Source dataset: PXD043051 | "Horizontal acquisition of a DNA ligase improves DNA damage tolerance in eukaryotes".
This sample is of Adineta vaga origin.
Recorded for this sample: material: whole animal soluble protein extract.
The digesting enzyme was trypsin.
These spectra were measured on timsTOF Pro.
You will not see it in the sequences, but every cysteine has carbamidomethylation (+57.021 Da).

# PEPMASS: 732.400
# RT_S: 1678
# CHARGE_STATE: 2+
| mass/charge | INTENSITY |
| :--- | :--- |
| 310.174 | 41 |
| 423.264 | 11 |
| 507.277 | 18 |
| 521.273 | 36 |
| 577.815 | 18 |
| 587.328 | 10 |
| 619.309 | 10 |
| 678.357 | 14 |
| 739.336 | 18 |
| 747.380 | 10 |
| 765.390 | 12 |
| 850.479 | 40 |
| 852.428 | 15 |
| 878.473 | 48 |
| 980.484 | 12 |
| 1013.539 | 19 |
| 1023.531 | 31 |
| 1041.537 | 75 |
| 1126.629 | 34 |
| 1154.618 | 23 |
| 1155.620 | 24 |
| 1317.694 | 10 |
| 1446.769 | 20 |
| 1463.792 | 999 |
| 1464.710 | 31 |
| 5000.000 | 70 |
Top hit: RKETYSIYIYK
Confidence: 0.99
Elemental formula: C69H106N16O19
Peak assignments:
  310.174 y2
  423.264 y3
  521.273 b8^2
  577.815 b9^2
  678.357 b5
  747.380 b6-H2O
  765.390 b6
  850.479 a7
  878.473 b7
  1013.539 a8
  1023.531 b8-H2O
  1041.537 b8
  1126.629 a9
  1154.618 b9
  1155.620 b9 iso1
  1317.694 b10
  1463.792 parent